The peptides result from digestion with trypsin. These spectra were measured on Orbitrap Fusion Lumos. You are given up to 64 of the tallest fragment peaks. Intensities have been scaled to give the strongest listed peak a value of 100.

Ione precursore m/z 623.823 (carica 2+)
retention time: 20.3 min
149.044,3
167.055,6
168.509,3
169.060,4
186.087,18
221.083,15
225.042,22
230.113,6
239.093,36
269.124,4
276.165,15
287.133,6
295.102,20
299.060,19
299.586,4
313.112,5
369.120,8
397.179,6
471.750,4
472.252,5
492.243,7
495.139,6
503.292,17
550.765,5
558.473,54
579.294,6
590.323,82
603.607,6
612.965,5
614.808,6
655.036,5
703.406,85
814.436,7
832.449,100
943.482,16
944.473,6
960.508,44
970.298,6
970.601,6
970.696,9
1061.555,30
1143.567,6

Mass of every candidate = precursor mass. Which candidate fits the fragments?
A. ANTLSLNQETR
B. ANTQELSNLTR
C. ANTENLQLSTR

B, namely ANTQELSNLTR. b and y ions matched: 5 for A, 9 for B and 5 for C.

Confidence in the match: 99%
Annotated peaks: {"b2-NH3": 169.060, "b2": 186.087, "internal-TQ": 230.113, "b3-H2O": 269.124, "y2": 276.165, "b3": 287.133, "b4-H2O": 397.179, "y8-H2O^2": 471.750, "y8-H2O^2 iso1": 472.252, "y4": 503.292, "y10-H2O^2": 579.294, "y5": 590.323, "y6": 703.406, "y7-H2O": 814.436, "y7": 832.449, "y8-NH3": 943.482, "y8": 960.508, "y9": 1061.555}